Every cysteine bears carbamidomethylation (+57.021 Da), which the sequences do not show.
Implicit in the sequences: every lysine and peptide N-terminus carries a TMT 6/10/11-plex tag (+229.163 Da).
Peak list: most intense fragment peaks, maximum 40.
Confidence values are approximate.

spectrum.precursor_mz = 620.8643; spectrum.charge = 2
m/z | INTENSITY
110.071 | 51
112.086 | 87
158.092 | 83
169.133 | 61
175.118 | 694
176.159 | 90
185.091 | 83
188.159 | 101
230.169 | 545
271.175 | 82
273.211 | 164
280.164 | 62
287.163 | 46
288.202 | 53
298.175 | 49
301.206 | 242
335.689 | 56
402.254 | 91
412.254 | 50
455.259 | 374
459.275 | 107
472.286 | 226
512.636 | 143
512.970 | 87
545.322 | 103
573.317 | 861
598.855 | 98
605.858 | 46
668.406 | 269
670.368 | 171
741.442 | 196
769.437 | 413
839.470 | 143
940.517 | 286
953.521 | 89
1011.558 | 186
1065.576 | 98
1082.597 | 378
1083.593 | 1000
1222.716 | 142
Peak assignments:
* 175.118 = y1 +R
* 288.202 = y2 +I
* 472.286 = y4 +PS
* 668.406 = y6 +PV
* 839.470 = y8 +GN
* 940.517 = y9 +T
* 301.206 = b1 +A
* 402.254 = b2 +T
* 459.275 = b3 +G
* 573.317 = b4 +N
* 670.368 = b5 +P
* 769.437 = b6 +V
* 953.521 = b8 +PS
* 158.092 = y1-NH3
* 271.175 = y2-NH3
* 455.259 = y4-NH3
* 273.211 = a1
* 545.322 = a4
* 741.442 = a6
* 185.091 = int PS
* 280.164 = int PSI-H2O
* 298.175 = int PSI
* 112.086 = immonium R-NH3
* 230.169 = whole tag
Putative IDs:
- ATGNPVPSIR: 99%
Chemical formula: C51[13C]4H94N15[15N]O16 | Mass error: +0.2 ppm | Share of listed intensity explained: 68% | Bonds covered: 8 of 9 | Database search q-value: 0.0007 | Observed mass: 1239.714 Da | Stretches of unproven order: P7-S8

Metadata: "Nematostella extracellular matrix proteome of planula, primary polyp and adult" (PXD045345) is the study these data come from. In terms of species, the sample is from Nematostella vectensis. Sample conditions: material: decellularized mesoglea (extracellular matrix). The digestion used trypsin. Spectra from Q Exactive.